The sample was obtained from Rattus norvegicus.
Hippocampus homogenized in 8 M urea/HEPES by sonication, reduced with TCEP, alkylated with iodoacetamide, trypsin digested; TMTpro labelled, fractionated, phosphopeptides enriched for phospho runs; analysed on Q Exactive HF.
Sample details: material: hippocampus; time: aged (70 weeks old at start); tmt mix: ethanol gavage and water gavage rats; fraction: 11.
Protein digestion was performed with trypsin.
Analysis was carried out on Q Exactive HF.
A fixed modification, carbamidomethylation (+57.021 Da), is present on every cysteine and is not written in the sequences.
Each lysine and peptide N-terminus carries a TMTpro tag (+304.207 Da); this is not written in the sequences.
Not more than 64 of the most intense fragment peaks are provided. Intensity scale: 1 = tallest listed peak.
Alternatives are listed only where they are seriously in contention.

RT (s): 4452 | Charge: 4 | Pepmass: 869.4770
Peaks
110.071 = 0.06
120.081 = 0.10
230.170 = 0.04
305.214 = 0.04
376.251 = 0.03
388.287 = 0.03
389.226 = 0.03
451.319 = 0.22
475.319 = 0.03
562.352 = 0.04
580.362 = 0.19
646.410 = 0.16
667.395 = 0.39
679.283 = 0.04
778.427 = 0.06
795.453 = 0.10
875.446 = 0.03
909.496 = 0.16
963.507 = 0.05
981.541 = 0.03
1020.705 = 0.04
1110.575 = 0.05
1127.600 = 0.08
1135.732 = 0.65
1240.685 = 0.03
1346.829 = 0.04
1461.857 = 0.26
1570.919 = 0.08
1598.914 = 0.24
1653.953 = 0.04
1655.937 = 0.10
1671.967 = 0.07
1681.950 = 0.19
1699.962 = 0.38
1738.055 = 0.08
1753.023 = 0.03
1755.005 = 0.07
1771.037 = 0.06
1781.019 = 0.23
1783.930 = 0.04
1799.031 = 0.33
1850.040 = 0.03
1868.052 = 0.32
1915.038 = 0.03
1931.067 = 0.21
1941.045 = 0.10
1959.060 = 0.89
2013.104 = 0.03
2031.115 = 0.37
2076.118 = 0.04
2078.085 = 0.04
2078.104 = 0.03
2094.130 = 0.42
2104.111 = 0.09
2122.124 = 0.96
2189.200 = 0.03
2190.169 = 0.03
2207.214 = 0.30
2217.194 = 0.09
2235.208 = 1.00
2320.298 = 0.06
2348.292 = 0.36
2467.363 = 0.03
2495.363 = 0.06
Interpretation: AVLKDPNDHTVCYLLFANQSEK
Probability: 0.99
Modifications: only the fixed ones
Formula: C137[13C]21H251N33[15N]6O45S
Precursor error: -0.3 ppm
Backbone bonds with an ion: 19 of 21
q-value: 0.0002
Protein: NADH-cytochrome b5 reductase 3 (Cyb5r3, P20070)
Residues: 193-214
Protein's organism: Rattus norvegicus
Observed mass: 3473.879 Da
Stretches of unproven order: L3-K4, P6-N7
Peaks accounted for:
  110.07 imm H
  120.08 imm F
  305.21 tag ion
  376.25 b_1
  389.23 y_4-H2O++
  451.32 y_1
  475.32 b_2
  562.35 y_2-H2O
  580.36 y_2
  667.40 y_3
  778.43 y_4-NH3
  795.45 y_4
  909.50 y_5
  963.51 y_6-NH3
  1020.71 b_4
  1110.58 y_7-NH3
  1127.60 y_7
  1135.73 b_5
  1240.69 y_8
  1346.83 b_7
  1461.86 b_8
  1570.92 a_9
  1598.91 b_9
  1671.97 a_10
  1681.95 b_10-H2O
  1699.96 b_10
  1771.04 a_11
  1781.02 b_11-H2O
  1799.03 b_11
  1931.07 a_12
  1941.05 b_12-H2O
  1959.06 b_12
  2094.13 a_13
  2104.11 b_13-H2O
  2122.12 b_13
  2207.21 a_14
  2217.19 b_14-H2O
  2235.21 b_14
  2320.30 a_15
  2348.29 b_15
  2467.36 a_16
  2495.36 b_16